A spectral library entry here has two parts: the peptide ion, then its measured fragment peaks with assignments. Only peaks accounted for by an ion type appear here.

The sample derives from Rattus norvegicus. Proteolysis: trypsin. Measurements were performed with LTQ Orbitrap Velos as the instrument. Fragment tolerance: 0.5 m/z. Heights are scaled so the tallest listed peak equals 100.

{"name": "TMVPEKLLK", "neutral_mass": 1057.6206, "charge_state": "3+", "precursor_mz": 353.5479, "peakList": [[413.85, 100, "y_7^2+"], [479.46, 30, "y_8^2+"], [364.33, 27, "y_6^2+"], [204.97, 13, "a_2 or y_5-H2O^3+"], [232.97, 9, "b_2"], [332.29, 5, "b_3"]]}
Match probability: 99%